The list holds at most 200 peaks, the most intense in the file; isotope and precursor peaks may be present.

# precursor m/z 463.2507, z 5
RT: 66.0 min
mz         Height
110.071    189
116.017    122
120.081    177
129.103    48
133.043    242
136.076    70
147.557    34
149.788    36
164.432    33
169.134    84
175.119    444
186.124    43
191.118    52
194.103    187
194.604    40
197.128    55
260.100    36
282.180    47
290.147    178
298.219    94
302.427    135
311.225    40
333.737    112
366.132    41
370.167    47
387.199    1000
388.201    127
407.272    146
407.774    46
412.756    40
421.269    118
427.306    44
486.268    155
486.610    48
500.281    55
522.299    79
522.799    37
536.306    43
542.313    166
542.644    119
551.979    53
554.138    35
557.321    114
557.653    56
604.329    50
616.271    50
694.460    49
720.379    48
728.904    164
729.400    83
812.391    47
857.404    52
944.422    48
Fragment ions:
  175.119 y1 +R
  290.147 y2 +D
  387.199 y3 +P
  194.103 y3^2+
  500.281 y4 +L
  427.306 b3 +LK[+57.0215]K
  694.460 b6 +PVA
  421.269 b7^2+ +F
  522.299 b9^2+ +SD
  728.904 b12^2+ +YIH
  486.268 b12^3+
  370.167 y3-NH3
  282.180 b2-NH3
  412.756 b7-NH3^2+
  720.379 b12-NH3^2+
  169.134 int PV-CO
  197.128 int PV
  366.132 int SDY
  110.071 imm. H
  120.081 imm. F
  133.043 imm. C(cam)
  136.076 imm. Y
  194.604 y3^2+ M+1
  388.201 y3 M+1
  522.799 b9^2+ M+1
  729.400 b12^2+ M+1
Interpretation: LK[+57.0215]KPVAFSDYIHPVC[+57.0215]LPDR
Confidence: very weak
Other candidates: LKK[+57.0215]PVAFSDYIHPVC[+57.0215]LPDR (very weak); [+57.0215]-LKKPVAFSDYIHPVC[+57.0215]LPDR (very weak)
The doubt is over which residue is modified.
Neutral mass: 2311.217 Da

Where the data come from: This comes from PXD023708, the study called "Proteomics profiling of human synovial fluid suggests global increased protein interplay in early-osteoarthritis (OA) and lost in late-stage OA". The sample under study is from Homo sapiens. Sample conditions: material: synovial fluid; clinical group: knee osteoarthritis. Enzyme used for proteolysis: trypsin. The peptide ions were fragmented by HCD; the mass spectrometer was Q Exactive HF-X.